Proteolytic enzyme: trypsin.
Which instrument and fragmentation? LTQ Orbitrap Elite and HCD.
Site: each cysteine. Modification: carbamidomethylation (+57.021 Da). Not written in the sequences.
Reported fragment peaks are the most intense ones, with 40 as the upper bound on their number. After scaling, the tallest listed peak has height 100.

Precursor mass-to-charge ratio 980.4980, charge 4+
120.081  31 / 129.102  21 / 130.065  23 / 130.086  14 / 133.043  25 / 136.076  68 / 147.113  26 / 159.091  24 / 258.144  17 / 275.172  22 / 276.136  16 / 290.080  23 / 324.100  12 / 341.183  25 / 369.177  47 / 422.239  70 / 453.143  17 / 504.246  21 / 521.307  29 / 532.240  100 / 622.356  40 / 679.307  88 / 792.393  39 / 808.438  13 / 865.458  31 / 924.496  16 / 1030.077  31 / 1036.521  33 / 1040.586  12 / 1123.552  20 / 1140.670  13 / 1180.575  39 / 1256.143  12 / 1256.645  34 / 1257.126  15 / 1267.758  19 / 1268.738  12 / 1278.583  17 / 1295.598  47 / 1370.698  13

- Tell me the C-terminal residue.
  K, lysine.

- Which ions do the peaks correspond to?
  532.24 b5+, 679.31 b6+, 422.24 y3+, 136.08 Imm-Y, 369.18 b4+, 1295.60 y12+, 622.36 y5+, 792.39 b7+, 1180.58 y11+, 1256.65 b21++ 13C, 1036.52 y9+, 1030.08 b18++, 120.08 Imm-F, 865.46 y7+, 521.31 y4+, 147.11 y1+, 341.18 a4+, 133.04 Imm-C(cam), 159.09 Imm-W, 290.08 internal CE, 275.17 y2+, 129.10 y1-H2O+, 504.25 a5+, 1123.55 y10+, 258.14 y2-NH3+, 453.14 internal YCE, 1278.58 y12-NH3+, 276.14 internal QF, 130.09 y1-NH3+, 808.44 y6+, 1256.14 b21++, 324.10 internal YC

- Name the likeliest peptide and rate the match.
  (pyro)-QSGLYFIKPLKANQQFLVYCEIDGSGNGWTVFQK
Conf.: 99%

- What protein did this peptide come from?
  Fibrinogen gamma chain (FGG, P02679), residues 189 to 222.

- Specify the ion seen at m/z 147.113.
  That's y1+ at m/z 147.113, in other words the last residue (K), charge 1+.

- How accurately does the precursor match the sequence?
  The calculated value is m/z 980.4935, and the resulting error is +4.5 ppm.

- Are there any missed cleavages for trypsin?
  Yes: after K11 (1 in all).